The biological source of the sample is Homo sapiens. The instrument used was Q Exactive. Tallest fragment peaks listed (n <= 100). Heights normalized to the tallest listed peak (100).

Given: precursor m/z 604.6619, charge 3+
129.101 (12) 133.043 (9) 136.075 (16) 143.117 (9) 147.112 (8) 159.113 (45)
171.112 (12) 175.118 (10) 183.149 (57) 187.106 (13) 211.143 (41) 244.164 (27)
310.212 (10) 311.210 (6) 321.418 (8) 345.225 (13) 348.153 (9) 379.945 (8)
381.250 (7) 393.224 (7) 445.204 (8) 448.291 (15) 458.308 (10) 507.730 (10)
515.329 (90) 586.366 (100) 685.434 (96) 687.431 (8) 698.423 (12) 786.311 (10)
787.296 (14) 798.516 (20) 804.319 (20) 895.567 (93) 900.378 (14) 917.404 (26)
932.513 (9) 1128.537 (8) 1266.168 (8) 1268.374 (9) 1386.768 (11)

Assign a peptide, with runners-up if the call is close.
LGENETC[Carbamidomethyl]IPIVAGIVAR (99%)

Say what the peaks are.
133.04 -> imm. C(cam); 143.12 -> a2+; 171.11 -> b2+; 175.12 -> y1+; 183.15 -> internal IP-CO; 211.14 -> internal IP; 310.21 -> internal PIV; 345.23 -> y3+; 381.25 -> internal PIVA; 448.29 -> y9++; 458.31 -> y4+; 515.33 -> y5+; 586.37 -> y6+; 685.43 -> y7+; 786.31 -> b7-H2O+; 787.30 -> b7-NH3+; 798.52 -> y8+; 804.32 -> b7+; 895.57 -> y9+; 900.38 -> b8-NH3+; 917.40 -> b8+